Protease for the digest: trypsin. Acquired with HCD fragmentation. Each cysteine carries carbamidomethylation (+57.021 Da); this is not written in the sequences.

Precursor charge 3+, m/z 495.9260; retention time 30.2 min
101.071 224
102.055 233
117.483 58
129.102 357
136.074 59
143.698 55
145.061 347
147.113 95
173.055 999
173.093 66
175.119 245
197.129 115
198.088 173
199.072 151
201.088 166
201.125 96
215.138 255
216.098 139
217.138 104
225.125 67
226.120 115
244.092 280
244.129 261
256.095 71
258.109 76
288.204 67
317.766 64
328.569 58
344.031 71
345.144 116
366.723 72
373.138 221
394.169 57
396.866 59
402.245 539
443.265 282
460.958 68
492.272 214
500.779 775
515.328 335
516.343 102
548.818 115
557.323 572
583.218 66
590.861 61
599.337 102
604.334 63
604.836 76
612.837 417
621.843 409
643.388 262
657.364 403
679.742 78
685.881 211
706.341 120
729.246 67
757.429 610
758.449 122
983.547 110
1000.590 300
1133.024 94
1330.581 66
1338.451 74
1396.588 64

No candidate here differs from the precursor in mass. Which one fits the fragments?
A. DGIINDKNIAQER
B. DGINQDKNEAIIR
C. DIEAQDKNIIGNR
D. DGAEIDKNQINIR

D (DGAEIDKNQINIR). Matching b and y ions: 4 for A, 5 for B, 2 for C and 14 for D.

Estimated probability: 99%
Fragment annotation:
- y1+, 175.12
- y2+, 288.20
- y3+, 402.25
- y4+, 515.33
- y5+, 643.39
- y6+, 757.43
- y7++, 443.27
- y8++, 500.78
- y9++, 557.32
- y10++, 621.84
- y11++, 657.36
- b2+, 173.06
- b3+, 244.09
- b4+, 373.14
- y8-NH3++, 492.27
- y10-H2O++, 612.84
- a2+, 145.06
- a3+, 216.10
- AE-CO internal, 173.09
- AE internal, 201.09
- DK internal, 244.13
- GAE internal, 258.11
- immonium Q, 101.07
- immonium E, 102.06